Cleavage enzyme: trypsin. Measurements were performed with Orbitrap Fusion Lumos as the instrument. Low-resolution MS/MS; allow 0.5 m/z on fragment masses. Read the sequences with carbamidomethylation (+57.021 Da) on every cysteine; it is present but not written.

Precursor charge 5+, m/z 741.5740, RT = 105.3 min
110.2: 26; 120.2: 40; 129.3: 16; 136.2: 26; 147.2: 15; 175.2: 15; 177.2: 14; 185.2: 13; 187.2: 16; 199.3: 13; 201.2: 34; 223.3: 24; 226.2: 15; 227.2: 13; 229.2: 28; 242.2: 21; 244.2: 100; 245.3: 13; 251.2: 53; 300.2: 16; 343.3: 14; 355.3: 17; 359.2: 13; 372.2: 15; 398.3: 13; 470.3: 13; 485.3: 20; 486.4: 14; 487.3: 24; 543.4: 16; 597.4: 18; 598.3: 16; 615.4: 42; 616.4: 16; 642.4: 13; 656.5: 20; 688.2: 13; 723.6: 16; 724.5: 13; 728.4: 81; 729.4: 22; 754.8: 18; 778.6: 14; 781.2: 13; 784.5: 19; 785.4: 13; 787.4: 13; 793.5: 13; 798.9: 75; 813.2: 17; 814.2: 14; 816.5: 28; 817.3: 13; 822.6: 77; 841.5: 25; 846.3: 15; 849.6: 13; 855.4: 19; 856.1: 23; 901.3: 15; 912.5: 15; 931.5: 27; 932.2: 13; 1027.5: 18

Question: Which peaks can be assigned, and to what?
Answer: 147.2 = y1 +K; 244.2 = y2 +P; 359.2 = y3 +D; 487.3 = y4 +Q; 615.4 = y5 +Q; 728.4 = y6 +L; 841.5 = y7 +I; 912.5 = y8 +A; 1027.5 = y9 +D; 251.2 = b2 +HL; 398.3 = b3 +F; 822.6 = b23^3; 226.2 = y2-18; 470.3 = y4-17; 597.4 = y5-18; 120.2 = immonium F; 616.4 = y5 M+1; 729.4 = y6 M+1

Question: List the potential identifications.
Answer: HLFTSESVSEGHPDKIADQISDAVLDAILQQDPK (0.99)

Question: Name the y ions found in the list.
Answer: y1, y2, y3, y4, y5, y6, y7, y8 and y9.

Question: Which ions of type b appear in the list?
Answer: b2, b3 and b23.